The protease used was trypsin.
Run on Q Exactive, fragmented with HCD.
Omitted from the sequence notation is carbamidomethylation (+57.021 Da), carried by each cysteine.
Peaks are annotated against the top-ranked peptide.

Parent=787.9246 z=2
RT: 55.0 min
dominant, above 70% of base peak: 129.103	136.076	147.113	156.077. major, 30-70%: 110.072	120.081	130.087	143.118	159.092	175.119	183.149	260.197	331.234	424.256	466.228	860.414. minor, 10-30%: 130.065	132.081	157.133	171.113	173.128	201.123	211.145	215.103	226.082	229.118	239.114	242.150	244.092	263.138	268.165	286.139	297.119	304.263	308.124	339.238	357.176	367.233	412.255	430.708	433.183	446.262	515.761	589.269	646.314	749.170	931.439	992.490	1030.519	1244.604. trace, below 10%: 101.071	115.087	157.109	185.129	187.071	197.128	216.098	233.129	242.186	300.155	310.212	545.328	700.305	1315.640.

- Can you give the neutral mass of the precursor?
  By the relation M = (m/z − 1.00728) × 2, M is 1573.835 Da.

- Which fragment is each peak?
  147.113: y1
260.197: y2
331.234: y3
446.262: y4
545.328: y5
646.314: b6
860.414: b8
430.708: b8²⁺
931.439: b9
466.228: b9²⁺
1030.519: b10
515.761: b10²⁺
1244.604: b12
1315.640: b13
129.103: y1-H2O
130.087: y1-NH3
242.186: y2-H2O
286.139: int AVD
300.155: int DAL
357.176: int AVDA

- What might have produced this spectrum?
  RGVMMAVDAVVDALK
Match probability: 99%
Could also be: none close

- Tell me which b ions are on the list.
  b6, b8, b9, b10, b12 and b13.

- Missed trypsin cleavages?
  1 (after R1).